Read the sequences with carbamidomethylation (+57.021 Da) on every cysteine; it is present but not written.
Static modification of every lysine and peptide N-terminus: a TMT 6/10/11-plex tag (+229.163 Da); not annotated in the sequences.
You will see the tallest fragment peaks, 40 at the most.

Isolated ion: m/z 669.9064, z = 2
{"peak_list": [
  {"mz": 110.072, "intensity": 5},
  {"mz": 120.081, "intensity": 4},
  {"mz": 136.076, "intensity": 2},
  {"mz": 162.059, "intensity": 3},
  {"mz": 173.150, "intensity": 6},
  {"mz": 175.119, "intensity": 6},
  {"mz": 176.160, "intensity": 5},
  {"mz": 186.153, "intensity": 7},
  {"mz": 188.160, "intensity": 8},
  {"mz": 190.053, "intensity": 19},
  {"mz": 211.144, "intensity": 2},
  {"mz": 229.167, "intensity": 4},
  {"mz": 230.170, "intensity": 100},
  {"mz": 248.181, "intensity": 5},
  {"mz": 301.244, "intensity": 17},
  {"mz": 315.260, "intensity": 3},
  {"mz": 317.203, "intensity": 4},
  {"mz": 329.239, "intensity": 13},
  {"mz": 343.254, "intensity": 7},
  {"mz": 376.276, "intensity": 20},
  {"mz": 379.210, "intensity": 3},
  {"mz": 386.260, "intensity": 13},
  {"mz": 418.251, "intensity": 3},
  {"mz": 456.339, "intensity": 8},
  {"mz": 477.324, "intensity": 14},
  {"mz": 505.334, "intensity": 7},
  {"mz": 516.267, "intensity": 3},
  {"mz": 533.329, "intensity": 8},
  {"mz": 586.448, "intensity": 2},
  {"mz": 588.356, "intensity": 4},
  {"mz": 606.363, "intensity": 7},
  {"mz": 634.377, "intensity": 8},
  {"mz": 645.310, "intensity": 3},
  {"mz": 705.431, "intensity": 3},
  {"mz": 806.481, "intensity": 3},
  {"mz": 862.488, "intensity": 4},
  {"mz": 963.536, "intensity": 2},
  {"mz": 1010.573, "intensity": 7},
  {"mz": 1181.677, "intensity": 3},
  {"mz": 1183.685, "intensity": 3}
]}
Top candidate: VGFTVETK (99%)
Elemental formula: C56[13C]8H105N11[15N]2O17
Theoretical neutral mass: 1337.7960 Da
Error: +1.6 ppm
Bonds covered: 7 of 7
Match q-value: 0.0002
Observed mass: 1337.798 Da
Matched peaks: [(230.170, "whole tag"), (376.276, "y1"), (301.244, "a1"), (477.324, "y2"), (386.260, "b2"), (329.239, "b1"), (533.329, "b3"), (634.377, "b4"), (1010.573, "y7"), (606.363, "y3"), (505.334, "a3"), (862.488, "b6"), (120.081, "Imm-F"), (588.356, "y3-H2O"), (705.431, "y4"), (806.481, "y5"), (963.536, "b7")]

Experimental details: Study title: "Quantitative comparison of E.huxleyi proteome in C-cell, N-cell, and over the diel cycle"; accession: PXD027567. The origin of the sample is Emiliania huxleyi. Cells sonicated in SDS buffer, FASP/on-filter tryptic digest, TMT labelling, C18 desalting; nanoLC (EASY-nLC 1000, C18, 4 h gradient) on Q Exactive HF. Cleavage enzyme: trypsin. Instrument and fragmentation method: Q Exactive HF, HCD.